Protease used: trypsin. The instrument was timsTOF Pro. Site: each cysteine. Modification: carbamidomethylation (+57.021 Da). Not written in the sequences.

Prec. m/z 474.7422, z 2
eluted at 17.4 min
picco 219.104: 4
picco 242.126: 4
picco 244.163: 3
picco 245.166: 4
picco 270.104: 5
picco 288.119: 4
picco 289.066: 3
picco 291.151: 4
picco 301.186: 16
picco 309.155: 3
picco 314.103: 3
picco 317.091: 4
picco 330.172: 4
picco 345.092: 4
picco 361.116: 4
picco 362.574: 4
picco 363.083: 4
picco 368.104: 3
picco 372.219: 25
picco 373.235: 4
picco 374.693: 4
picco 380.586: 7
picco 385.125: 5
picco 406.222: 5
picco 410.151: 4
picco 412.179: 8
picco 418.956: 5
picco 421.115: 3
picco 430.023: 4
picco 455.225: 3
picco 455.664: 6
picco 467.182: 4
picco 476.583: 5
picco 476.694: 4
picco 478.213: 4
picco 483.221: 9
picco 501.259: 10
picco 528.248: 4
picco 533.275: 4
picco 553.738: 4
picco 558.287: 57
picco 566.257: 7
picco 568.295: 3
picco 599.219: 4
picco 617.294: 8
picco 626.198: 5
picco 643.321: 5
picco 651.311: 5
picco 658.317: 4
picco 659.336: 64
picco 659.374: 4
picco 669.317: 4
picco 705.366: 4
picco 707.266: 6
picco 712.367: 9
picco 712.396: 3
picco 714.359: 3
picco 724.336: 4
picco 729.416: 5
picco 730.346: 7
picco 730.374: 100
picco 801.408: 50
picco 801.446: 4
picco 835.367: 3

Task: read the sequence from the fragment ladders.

Precursor m/z 474.7422 at 2+ works out to 947.470 Da neutral mass.

Start at 19.018 (water plus a proton) and follow the y series from the C-terminus:
y2 244.163: +225.145 = a gap that could be K + P
y3 301.186: +57.023 = G
y4 372.219: +71.033 = A
y5 501.259: +129.040 = a mass that would fit E
y6 558.287: +57.028 = G
y7 659.336: +101.049 = T
y8 730.374: +71.038 = A
y9 801.408: +71.034 = A
From the end of the y ladder to the whole peptide (MH+): 147.07 = F

Result: FAATG<129.040>AG<225.145>, incomplete where a mass is shown.

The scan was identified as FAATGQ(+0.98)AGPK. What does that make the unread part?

129.040: Q(+0.98), 129.043 by calculation
225.145: PK, 225.148 by calculation
The whole peptide comes to 947.471 Da, against 947.470 measured.

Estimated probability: 99%
Peak identities:
mz,ion
244.16,y2
301.19,y3
372.22,y4
501.26,y5
558.29,y6
659.34,y7
330.17,y7++
730.37,y8
801.41,y9
712.37,y8-H2O
288.12,internal-TGQ(+0.98)